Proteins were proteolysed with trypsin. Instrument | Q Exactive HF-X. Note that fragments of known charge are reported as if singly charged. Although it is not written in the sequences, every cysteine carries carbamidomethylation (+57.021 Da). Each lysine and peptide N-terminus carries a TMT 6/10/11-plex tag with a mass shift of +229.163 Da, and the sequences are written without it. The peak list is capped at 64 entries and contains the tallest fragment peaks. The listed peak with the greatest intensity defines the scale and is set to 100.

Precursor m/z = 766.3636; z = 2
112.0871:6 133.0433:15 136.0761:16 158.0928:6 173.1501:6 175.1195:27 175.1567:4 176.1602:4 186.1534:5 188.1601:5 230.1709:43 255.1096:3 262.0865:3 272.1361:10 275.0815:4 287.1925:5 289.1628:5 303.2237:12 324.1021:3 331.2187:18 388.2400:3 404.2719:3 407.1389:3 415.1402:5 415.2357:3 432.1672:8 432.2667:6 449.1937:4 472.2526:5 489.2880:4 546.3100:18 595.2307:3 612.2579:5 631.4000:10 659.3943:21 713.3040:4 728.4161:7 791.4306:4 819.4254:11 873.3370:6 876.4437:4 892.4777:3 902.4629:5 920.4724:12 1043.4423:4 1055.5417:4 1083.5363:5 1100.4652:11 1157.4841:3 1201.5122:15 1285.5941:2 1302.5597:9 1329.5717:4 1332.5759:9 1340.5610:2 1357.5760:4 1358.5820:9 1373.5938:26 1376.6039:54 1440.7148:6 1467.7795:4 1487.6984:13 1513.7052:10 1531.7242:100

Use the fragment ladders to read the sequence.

The precursor at m/z 766.3636 with charge 2+ has a neutral mass of 1530.713 Da.

Stepping through the y ions from the C-terminus, beginning from water plus a proton (19.018):
y1 175.1195: +156.1017 = R
y2 289.1628: +114.0433 = N
y3 449.1937: +160.0309 = C(+57.02)
y4 612.2579: +163.0642 = Y
y5 713.3040: +101.0461 = T
y6 873.3370: +160.0330 = C(+57.02)
y8 1043.4423: +170.1053 = maybe A + V, or G + L/I; order not shown
y9 1100.4652: +57.0229 = G
y10 1201.5122: +101.0470 = T
How far from the last y ion to MH+? 330.21 = T with the terminal +229.16

With a proton (1.007) as the starting point, the b ladder from the N-terminus reads:
b1 331.2187: +330.2114 = T with the terminal +229.16
b2 432.2667: +101.0480 = T
b3 489.2880: +57.0213 = G
b4 546.3100: +57.0220 = G
b5 659.3943: +113.0843 = L/I
b6 819.4254: +160.0311 = C(+57.02)
b7 920.4724: +101.0470 = T
b8 1083.5363: +163.0639 = Y
From the last b ion to the whole peptide (MH+ - H2O): 430.17 = a stretch of undetermined residues

The assignment is TTGGICTYCNR, and calculation gives its mass as 1530.712 Da. The steps do not tell L from I, so the letters chosen there are not shown by the ladders.

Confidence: 99%
Fragment assignments: 175.1195 -> y1 | 289.1628 -> y2 | 449.1937 -> y3 | 612.2579 -> y4 | 713.3040 -> y5 | 873.3370 -> y6 | 1043.4423 -> y8 | 1100.4652 -> y9 | 1201.5122 -> y10 | 331.2187 -> b1 | 432.2667 -> b2 | 489.2880 -> b3 | 546.3100 -> b4 | 659.3943 -> b5 | 819.4254 -> b6 | 920.4724 -> b7 | 1083.5363 -> b8 | 158.0928 -> y1-NH3 | 272.1361 -> y2-NH3 | 432.1672 -> y3-NH3 | 595.2307 -> y4-NH3 | 902.4629 -> b7-H2O | 303.2237 -> a1 | 404.2719 -> a2 | 631.4000 -> a5 | 791.4306 -> a6 | 892.4777 -> a7 | 1055.5417 -> a8 | 1531.7242 -> parent | 112.0871 -> imm. R-NH3 | 133.0433 -> imm. C(cam) | 136.0761 -> imm. Y | 230.1709 -> whole tag